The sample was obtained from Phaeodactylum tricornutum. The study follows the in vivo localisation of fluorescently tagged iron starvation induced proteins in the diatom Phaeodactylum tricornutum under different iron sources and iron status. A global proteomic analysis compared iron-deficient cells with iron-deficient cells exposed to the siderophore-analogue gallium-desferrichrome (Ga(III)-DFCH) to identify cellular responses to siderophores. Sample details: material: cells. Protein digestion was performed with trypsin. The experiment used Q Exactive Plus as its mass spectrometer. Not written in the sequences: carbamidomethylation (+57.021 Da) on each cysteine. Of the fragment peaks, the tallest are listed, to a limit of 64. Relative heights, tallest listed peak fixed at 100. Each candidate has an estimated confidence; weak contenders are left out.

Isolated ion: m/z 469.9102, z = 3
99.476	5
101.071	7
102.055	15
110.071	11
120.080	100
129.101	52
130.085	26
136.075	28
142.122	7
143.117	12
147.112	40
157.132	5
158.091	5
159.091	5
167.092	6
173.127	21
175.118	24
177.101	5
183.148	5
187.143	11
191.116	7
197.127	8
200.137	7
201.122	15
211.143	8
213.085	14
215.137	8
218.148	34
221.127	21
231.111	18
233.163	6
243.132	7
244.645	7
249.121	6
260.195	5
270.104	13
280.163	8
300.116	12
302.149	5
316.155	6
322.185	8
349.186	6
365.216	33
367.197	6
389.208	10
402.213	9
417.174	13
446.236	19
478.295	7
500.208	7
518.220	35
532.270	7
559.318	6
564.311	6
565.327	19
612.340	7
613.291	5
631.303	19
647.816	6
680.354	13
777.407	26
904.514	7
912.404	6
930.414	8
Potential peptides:
1. TVLSASQSSPTMAK (confidence 90%)
Modifications: none; Molecular formula: C58H102N16O22S; Calculated monoisotopic mass: 1406.7075 Da; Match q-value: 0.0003; Source protein: Uncharacterized protein (PHATRDRAFT_43228, B7FR22); Residues: 637-650; Organism: Phaeodactylum tricornutum; Precursor neutral mass: 1406.709 Da; Order taken from the database: T1-V2, L3-T11
Annotation: 101.07 immonium Q; 129.10 y1-H2O; 130.09 y1-NH3; 147.11 y1; 173.13 a2; 200.14 y2-H2O; 201.12 b2; 218.15 y2; 349.19 y3